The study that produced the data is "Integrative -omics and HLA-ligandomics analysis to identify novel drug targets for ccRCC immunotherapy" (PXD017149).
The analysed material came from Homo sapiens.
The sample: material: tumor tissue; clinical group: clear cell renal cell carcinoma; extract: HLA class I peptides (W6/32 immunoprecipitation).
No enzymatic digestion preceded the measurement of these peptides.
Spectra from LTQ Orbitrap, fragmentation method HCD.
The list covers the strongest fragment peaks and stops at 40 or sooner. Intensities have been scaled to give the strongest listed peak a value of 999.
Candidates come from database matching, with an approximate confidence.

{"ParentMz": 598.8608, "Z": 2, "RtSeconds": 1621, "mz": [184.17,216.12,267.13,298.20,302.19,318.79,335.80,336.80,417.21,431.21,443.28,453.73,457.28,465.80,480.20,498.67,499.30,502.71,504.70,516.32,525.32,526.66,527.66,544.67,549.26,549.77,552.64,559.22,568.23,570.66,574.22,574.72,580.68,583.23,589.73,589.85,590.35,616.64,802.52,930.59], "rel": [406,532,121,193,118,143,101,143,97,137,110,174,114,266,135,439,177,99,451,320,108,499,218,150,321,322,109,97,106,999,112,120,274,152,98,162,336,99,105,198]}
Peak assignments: 267.13 -> y2+ +TF, 802.52 -> b6+, 930.59 -> b7+ +Q, 465.80 -> b7++, 516.32 -> b8++ +T, 457.28 -> b7-NH3++, 589.85 -> precursor-H2O++, 590.35 -> precursor-NH3++
Suggested sequence: LRKKLYQTF [90%]
Mods: none
Theoretical neutral mass: 1195.7077 Da
Matched intensity: 18%
Backbone bonds with an ion: 3 of 8
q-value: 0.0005
Organism: Homo sapiens
Precursor neutral mass: 1195.707 Da
Order taken from the database: L1-Y6